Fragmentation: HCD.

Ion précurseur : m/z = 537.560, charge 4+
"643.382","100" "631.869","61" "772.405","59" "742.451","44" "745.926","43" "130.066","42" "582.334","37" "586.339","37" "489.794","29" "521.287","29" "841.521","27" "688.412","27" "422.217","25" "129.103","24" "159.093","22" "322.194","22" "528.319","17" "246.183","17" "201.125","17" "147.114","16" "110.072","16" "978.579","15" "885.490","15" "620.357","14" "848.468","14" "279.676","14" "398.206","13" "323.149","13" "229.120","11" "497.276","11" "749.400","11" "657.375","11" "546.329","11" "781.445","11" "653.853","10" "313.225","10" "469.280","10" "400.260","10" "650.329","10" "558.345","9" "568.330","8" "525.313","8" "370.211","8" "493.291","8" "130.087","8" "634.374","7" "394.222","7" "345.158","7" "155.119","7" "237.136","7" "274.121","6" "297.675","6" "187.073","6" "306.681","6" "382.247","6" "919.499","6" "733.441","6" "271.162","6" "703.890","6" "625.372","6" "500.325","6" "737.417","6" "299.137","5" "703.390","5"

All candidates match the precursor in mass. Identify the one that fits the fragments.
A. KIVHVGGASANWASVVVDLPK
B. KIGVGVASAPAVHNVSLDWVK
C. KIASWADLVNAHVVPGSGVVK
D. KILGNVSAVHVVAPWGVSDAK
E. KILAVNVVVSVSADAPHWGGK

Selected: C, KIASWADLVNAHVVPGSGVVK.

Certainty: 99%
Labelled peaks:
ion	m/z
immonium H	110.072
y1-H2O	129.103
y1-NH3	130.087
y1	147.114
immonium W	159.093
internal-AD	187.073
internal-DL-CO	201.125
internal-DL	229.120
internal-HV	237.136
y2	246.183
internal-SW	274.121
internal-PGSG	299.137
b3	313.225
y7 2+	322.194
internal-NAH	323.149
internal-ASW	345.158
b4-H2O	382.247
internal-PGSGV	398.206
b4	400.260
internal-VNAH	422.217
y10 2+	489.794
internal-PGSGVV	497.276
y11 2+	525.313
y6-H2O	528.319
y6	546.329
a5	558.345
b5-H2O	568.330
y12 2+	582.334
b5	586.339
y7-H2O	625.372
y13 2+	631.869
y7	643.382
b12 2+	653.853
b6	657.375
y14 2+	688.412
b13 2+	703.390
b13 2+ iso1	703.890
y15-NH3 2+	737.417
y8	742.451
y15 2+	745.926
b7	772.405
y16 2+	781.445
y9	841.521
b8	885.490
y10	978.579